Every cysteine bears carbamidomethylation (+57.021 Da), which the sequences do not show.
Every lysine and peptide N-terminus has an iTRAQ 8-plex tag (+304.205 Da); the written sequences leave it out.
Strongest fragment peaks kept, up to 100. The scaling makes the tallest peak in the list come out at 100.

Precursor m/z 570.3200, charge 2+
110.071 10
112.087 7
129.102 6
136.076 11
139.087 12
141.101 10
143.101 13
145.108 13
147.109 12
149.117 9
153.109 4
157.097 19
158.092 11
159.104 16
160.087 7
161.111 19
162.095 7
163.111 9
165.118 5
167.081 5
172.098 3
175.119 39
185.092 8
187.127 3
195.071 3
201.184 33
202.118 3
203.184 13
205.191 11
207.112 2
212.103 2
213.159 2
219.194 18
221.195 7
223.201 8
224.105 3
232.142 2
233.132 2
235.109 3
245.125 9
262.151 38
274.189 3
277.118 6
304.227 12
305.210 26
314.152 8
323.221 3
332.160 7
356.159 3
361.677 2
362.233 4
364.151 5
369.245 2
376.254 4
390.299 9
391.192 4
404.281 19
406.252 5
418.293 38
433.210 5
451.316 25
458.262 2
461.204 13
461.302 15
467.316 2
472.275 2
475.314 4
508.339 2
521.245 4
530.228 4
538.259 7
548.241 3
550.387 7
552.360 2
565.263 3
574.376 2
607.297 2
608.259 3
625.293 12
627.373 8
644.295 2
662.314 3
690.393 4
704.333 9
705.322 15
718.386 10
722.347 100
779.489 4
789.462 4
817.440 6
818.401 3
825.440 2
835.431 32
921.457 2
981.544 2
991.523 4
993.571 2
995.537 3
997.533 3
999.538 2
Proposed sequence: IPSFESR (confident, 99%)
PTMs: only the fixed ones
Formula: C44[13C]7H82N13[15N]O15
Error: -3.1 ppm
Source protein: Acetyl-coa carboxylase (ACC1, B7G7S4)
Species: Phaeodactylum tricornutum
Measured neutral mass: 1138.625 Da
Order taken from the database: none
Ions assigned: immonium R-NH3 = 112.087, y1-NH3 = 158.092, y1 = 175.119, y2-NH3 = 245.125, y2 = 262.151, whole tag = 305.210, internal PSF-H2O = 314.152, internal PSF = 332.160, y6++ = 361.677, internal SFE = 364.151, a1 = 390.299, y3 = 391.192, b1 = 418.293, internal PSFE = 461.204, y4 = 538.259, y5 = 625.293, y6-H2O = 704.333, y6-NH3 = 705.322, y6 = 722.347

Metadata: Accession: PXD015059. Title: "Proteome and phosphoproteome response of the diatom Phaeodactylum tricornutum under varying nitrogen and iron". The specimen is from Phaeodactylum tricornutum. enzyme=trypsin. Note that the instrument was LTQ Orbitrap Velos.